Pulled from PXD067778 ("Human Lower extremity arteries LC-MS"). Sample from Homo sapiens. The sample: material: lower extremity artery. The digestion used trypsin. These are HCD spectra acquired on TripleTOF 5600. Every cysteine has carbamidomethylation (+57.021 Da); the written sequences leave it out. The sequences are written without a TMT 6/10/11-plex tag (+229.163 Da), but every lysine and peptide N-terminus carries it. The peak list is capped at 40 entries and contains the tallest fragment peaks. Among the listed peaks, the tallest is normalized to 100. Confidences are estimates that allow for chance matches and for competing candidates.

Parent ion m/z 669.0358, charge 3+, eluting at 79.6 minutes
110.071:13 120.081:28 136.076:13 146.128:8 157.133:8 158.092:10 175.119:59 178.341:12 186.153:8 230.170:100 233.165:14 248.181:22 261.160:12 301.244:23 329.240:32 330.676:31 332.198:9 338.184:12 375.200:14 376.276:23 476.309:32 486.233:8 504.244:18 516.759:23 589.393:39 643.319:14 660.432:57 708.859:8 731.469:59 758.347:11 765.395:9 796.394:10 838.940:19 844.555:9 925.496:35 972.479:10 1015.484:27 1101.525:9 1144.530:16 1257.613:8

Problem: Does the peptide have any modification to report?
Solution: No modification to report.

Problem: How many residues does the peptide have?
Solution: A total of 16 residues.

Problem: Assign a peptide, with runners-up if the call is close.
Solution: VFLAALEGSLDREAER, probability 99%

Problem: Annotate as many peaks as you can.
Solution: 175.119 is y1, 375.200 is y3, 504.244 is y4, 330.676 is y5^2, 516.759 is y9^2, 708.859 is y13^2, 765.395 is y14^2, 838.940 is y15^2, 329.240 is b1, 476.309 is b2, 589.393 is b3, 660.432 is b4, 731.469 is b5, 844.555 is b6, 158.092 is y1-NH3, 486.233 is y4-H2O, 643.319 is y5-NH3, 758.347 is y6-NH3, 1015.484 is y9-NH3, 1144.530 is y10-NH3, 1257.613 is y11-NH3, 301.244 is a1, 233.165 is int(FL-CO), 261.160 is int(FL), 332.198 is int(FLA), 120.081 is Imm-F, 230.170 is intact tag

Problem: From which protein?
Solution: Tripartite motif-containing protein 72 (TRIM72, Q6ZMU5), residues 181 to 196.